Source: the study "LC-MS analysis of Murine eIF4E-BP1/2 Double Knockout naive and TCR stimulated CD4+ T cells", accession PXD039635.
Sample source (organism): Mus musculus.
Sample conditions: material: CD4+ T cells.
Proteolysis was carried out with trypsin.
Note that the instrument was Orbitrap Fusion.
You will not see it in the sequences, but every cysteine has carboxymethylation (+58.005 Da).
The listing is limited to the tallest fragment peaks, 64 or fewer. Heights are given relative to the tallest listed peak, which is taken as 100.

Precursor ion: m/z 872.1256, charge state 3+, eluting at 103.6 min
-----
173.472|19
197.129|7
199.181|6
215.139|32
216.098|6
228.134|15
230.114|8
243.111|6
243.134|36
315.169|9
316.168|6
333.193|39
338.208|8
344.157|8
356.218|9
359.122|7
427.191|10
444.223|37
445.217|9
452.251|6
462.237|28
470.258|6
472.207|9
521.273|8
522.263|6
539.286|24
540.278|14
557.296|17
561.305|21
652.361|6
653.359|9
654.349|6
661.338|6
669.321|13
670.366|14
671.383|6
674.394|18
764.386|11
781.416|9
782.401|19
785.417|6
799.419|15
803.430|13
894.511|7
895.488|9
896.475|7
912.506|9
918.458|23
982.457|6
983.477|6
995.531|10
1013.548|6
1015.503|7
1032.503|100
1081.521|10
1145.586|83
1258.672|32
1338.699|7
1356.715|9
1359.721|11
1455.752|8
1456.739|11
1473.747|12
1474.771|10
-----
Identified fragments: y2 +WK (333.19) | y3 +E (462.24) | y4 +V (561.31) | y5 +L (674.39) | y6 +E (803.43) | y7 +D (918.46) | y8 +N (1032.50) | y9 +I (1145.59) | y10 +L (1258.67) | y11 +T (1359.72) | y12 +N (1473.75) | b2 +EL (243.13) | b3 +L (356.22) | b4 +N (470.26) | b5 +S (557.30) | b7 +IE (799.42) | b8 +L (912.51) | b9 +T (1013.55) | b12 +QNT (1356.72) | y2-17 (316.17) | y3-18 (444.22) | y6-18 (785.42) | y12-18 (1455.75) | y12-17 (1456.74) | b3-18 (338.21) | b4-18 (452.25) | b5-18 (539.29) | b6-18 (652.36) | b6-17 (653.36) | b7-18 (781.42) | b7-17 (782.40) | b8-17 (895.49) | b9-18 (995.53) | b12-18 (1338.70) | a2 (215.14) | int. NT (216.10) | int. LN (228.13) | int. TQ (230.11) | int. QN (243.11) | int. LNS (315.17) | int. TQN (344.16) | int. NDE (359.12) | int. INDE (472.21)
Peptide: ELLNSIELTQNTLINDELVEWK (prob. 99%)
Calculated monoisotopic mass: 2613.3538 Da | Intensity explained: 80% | Source protein: Signal transducer and activator of transcription 1 (Stat1, P42225) | Protein positions: 219-240 | Measured neutral mass: 2613.355 Da